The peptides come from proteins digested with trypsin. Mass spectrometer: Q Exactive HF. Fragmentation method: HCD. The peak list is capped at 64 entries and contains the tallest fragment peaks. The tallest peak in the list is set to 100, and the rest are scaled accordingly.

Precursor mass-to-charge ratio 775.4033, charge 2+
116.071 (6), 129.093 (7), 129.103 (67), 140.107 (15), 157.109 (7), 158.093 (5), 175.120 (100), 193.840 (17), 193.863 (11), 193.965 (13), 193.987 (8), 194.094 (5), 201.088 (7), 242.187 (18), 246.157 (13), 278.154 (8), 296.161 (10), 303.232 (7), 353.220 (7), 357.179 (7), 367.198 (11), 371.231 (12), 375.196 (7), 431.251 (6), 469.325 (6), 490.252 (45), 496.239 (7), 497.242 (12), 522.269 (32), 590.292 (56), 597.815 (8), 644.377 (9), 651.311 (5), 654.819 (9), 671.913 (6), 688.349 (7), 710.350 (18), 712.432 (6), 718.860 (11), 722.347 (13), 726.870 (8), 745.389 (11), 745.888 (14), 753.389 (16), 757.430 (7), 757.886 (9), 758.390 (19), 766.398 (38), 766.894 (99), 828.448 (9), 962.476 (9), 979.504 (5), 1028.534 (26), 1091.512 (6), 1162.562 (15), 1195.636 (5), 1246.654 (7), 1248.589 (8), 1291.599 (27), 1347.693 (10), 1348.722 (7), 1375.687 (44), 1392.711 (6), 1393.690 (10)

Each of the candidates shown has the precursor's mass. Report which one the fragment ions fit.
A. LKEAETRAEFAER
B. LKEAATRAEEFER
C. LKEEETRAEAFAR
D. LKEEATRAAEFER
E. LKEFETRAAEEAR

LKEAETRAEFAER (A).

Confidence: high
Interpreted peaks: 157.109 is y1-H2O; 158.093 is y1-NH3; 175.120 is y1; 201.088 is int(EA); 242.187 is b2; 353.220 is b3-H2O; 371.231 is b3; 375.196 is y3; 490.252 is y8^2; 522.269 is y4; 590.292 is y10^2; 651.311 is y5; 654.819 is y11^2; 688.349 is b12^2; 710.350 is y12-NH3^2; 718.860 is y12^2; 722.347 is y6; 766.398 is p-H2O^2; 766.894 is p-NH3^2; 828.448 is b7; 962.476 is y8-NH3; 979.504 is y8; 1028.534 is b9; 1091.512 is y9-NH3; 1162.562 is y10-NH3; 1246.654 is b11; 1291.599 is y11-NH3; 1347.693 is a12; 1375.687 is b12